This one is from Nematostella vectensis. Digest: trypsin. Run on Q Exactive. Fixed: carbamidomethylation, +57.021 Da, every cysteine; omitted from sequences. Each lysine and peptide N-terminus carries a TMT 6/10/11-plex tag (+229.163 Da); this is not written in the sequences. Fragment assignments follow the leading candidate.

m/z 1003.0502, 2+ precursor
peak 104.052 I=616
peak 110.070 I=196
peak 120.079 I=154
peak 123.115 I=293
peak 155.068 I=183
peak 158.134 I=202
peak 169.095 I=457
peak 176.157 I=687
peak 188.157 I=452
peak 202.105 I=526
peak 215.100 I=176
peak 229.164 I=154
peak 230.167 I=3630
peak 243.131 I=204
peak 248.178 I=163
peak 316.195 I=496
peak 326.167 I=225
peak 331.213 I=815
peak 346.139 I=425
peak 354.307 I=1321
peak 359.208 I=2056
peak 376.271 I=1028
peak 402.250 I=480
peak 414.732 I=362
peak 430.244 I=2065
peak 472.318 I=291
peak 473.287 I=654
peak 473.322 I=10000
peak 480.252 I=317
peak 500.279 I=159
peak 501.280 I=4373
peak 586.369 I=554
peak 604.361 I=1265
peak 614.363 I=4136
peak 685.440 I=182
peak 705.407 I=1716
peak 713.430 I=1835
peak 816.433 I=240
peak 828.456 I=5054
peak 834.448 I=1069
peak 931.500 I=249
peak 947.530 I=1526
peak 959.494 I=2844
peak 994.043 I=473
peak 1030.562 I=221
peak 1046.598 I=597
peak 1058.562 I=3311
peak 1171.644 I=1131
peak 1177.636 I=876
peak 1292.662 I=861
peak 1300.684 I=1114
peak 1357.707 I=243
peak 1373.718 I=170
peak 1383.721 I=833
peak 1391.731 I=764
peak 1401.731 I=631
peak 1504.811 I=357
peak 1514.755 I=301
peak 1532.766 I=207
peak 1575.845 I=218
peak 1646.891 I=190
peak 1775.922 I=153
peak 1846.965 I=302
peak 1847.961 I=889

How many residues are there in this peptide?
14 amino acid residues.

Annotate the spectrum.
y1 +K = 376.27 | y2 +P = 473.32 | y3 +M = 604.36 | y4 +T = 705.41 | y5 +E = 834.45 | y6 +L = 947.53 | y7 +V = 1046.60 | y8 +M = 1177.64 | y9 +D = 1292.66 | y10 +V = 1391.73 | y11 +I = 1504.81 | y12 +A = 1575.85 | y13 +A = 1646.89 | b1 +E = 359.21 | b2 +A = 430.24 | b3 +A = 501.28 | b4 +I = 614.36 | b5 +V = 713.43 | b6 +D = 828.46 | b7 +M = 959.49 | b8 +V = 1058.56 | b9 +L = 1171.64 | b10 +E = 1300.68 | b11 +T = 1401.73 | b12 +M = 1532.77 | y5-H2O = 816.43 | y10-H2O = 1373.72 | b11-H2O = 1383.72 | b12-H2O = 1514.76 | a1 = 331.21 | a2 = 402.25 | a3 = 473.29 | a4 = 586.37 | a5 = 685.44 | a7 = 931.50 | a8 = 1030.56 | precursor-H2O 2+ = 994.04 | internal VD = 215.10 | internal LE = 243.13 | internal VDM = 346.14 | Imm-M = 104.05 | cleaved tag = 230.17

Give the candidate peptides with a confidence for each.
EAAIVDMVLETMPK
Confidence: 99%
Could also be: n/a

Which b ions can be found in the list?
b1, b2, b3, b4, b5, b6, b7, b8, b9, b10, b11 and b12.

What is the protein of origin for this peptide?
Band 7 domain-containing protein (NEMVEDRAFT_v1g160746, A7RMZ4), residues 352 to 365.

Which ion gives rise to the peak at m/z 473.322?
The peak at m/z 473.322 is assigned to y2, which represents the last 2 residues (PK), charge 1+.